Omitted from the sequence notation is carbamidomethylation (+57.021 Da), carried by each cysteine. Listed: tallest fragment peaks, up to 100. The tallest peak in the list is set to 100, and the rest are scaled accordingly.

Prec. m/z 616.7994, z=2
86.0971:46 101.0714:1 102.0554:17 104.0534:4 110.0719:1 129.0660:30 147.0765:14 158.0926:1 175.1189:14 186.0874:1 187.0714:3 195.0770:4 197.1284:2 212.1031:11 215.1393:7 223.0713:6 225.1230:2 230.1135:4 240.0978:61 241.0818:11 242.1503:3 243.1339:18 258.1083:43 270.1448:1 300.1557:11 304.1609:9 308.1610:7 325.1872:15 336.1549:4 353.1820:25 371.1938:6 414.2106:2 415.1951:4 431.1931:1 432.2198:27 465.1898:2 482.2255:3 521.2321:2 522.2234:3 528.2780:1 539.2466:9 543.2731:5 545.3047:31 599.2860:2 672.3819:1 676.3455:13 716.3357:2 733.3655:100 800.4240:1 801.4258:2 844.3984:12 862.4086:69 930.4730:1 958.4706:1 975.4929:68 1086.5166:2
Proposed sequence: EQLEGMIQER (confidence 0.99)
Modifications: none; Molecular formula: C50H85N15O19S; Precursor error: -2.0 ppm; Explained intensity: 85%; Bonds covered: 8 of 9; Residues the ladder does not order: E1-Q2
Peak annotations: 175.12 y1, 304.16 y2, 432.22 y3, 545.30 y4, 676.35 y5, 733.37 y6, 862.41 y7, 975.49 y8, 258.11 b2, 371.19 b3, 158.09 y1-NH3, 414.21 y3-H2O, 415.20 y3-NH3, 528.28 y4-NH3, 716.34 y6-NH3, 844.40 y7-H2O, 958.47 y8-NH3, 1086.52 y9-NH3, 543.27 y9-H2O^2+, 240.10 b2-H2O, 241.08 b2-NH3, 353.18 b3-H2O, 482.23 b4-H2O, 539.25 b5-H2O, 102.06 a1, 230.11 a2, 187.07 internal EG, 215.14 internal LE-CO, 225.12 internal LE-H2O, 242.15 internal QL, 243.13 internal LE, 300.16 internal LEG, 431.19 internal LEGM, 86.10 immonium L/I, 101.07 immonium Q, 104.05 immonium M

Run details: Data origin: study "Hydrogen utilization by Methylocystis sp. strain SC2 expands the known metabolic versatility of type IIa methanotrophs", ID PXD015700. The sample was obtained from Methylocystis hydrogenophila. Sample details: strain: SC2; material: cells. enzyme=trypsin. The spectra were recorded on Q Exactive.